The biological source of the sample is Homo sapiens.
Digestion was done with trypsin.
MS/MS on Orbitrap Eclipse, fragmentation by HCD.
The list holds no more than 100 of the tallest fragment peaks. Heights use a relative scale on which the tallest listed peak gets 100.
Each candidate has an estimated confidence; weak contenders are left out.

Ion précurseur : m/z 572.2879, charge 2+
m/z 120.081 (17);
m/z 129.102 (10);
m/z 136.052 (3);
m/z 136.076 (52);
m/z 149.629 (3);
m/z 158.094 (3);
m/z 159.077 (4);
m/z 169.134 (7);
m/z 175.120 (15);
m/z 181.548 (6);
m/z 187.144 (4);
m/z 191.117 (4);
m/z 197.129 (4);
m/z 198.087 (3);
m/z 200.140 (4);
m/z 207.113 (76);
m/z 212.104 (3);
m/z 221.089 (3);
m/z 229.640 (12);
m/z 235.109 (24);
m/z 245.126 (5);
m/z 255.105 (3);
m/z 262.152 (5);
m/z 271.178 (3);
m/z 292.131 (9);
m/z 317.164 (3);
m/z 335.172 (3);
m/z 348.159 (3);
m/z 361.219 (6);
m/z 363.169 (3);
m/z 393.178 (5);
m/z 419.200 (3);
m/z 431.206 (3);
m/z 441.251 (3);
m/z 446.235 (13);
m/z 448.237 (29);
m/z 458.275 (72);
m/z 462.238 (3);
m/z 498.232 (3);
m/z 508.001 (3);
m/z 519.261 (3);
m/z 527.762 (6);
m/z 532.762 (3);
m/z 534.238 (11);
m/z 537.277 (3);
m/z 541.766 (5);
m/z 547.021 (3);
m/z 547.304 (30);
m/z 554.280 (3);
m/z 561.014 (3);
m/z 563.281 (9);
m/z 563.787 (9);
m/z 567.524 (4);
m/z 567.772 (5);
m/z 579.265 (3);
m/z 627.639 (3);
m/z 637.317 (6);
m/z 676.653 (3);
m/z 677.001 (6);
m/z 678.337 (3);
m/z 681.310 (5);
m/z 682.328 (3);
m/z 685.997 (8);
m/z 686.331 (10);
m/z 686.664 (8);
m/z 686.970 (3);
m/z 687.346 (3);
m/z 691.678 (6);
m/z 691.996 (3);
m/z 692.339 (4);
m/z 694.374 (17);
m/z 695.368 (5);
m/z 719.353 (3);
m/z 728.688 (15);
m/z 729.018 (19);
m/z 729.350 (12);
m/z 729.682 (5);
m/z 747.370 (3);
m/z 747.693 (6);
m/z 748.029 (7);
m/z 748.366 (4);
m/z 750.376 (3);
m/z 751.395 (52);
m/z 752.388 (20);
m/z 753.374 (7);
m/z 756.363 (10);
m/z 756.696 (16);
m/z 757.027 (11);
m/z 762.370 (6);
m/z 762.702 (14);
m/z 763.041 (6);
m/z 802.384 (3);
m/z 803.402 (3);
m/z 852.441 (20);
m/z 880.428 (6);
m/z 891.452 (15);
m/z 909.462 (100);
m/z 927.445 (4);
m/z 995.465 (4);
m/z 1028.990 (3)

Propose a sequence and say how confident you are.
AYGTGFVGCLR
How sure: very strong, 99%

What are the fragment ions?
{"y1": 175.120, "y4": 448.237, "y5": 547.304, "y6": 694.374, "y7": 751.395, "y8": 852.441, "y9": 909.462, "b2": 235.109, "b3": 292.131, "b4": 393.178, "y1-NH3": 158.094, "y2-NH3": 271.178, "y4-NH3": 431.206, "y9-H2O": 891.452, "y9-H2O^2": 446.235, "y10-H2O^2": 527.762, "b6-H2O": 579.265, "a2": 207.113, "p-H2O^2": 563.281, "int(GT)": 159.077, "int(GTGF)": 363.169, "imm. F": 120.081, "imm. Y": 136.076, "p-H2O^2+i": 563.787}

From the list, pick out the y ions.
y1, y4, y5, y6, y7, y8 and y9.

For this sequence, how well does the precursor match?
The m/z should be 572.2844 in theory, so the error is +6.1 ppm.

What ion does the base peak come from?
m/z 909.462, ion y9, the last 9 residues (GTGFVGCLR), charge 1+.